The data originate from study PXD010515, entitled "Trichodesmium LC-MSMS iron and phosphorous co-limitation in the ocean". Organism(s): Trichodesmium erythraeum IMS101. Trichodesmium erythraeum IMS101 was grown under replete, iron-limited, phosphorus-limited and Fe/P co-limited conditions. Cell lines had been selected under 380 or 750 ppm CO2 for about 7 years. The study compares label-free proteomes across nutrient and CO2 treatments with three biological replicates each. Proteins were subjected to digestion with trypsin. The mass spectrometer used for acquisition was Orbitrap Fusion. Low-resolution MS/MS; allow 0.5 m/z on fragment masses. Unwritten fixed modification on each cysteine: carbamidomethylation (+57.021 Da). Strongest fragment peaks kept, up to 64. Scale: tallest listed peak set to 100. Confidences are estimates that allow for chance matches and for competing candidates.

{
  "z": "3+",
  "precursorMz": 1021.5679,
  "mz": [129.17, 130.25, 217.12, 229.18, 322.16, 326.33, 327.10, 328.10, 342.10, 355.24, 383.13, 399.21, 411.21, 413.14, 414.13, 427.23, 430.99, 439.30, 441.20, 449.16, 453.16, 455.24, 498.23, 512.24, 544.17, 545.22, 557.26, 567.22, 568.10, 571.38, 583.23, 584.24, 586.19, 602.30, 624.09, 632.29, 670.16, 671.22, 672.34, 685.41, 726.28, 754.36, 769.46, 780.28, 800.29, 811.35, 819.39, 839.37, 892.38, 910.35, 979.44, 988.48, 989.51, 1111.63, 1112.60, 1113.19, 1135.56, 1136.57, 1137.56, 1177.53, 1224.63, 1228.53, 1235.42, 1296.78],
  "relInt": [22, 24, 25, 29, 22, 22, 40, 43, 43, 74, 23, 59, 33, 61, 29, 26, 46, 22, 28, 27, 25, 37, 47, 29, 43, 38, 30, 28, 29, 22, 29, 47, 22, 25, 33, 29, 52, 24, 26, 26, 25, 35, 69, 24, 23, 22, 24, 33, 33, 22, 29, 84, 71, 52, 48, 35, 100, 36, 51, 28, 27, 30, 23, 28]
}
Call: IPMVAVVEPLDEETLMAILTKPQNALVK
Confidence: 90%
PTMs: none | Chemical formula: C138H236N32O41S2 | Monoisotopic mass: 3061.6807 Da | Error: +0.4 ppm | Intensity explained: 22% | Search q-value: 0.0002 | From protein: ATP-dependent Clp protease ATP-binding subunit ClpX (clpX, Q118P6) | Location: 333-360 | Taxon: Trichodesmium erythraeum | Order not fixed by the main ion series: I1-M3, P9-L15, M16-A17, L19-T20, N24-K28
Interpreted peaks:
ion	m/z
y5	544.17
y6	672.34
y7	769.46
y8++	449.16
y10	1111.63
y11	1224.63
y21++	1177.53
b3	342.10
b4	441.20
b5	512.24
b8	839.37
b15++	819.39
y1-H2O	129.17
y2-NH3	229.18
a6 or b11++	583.23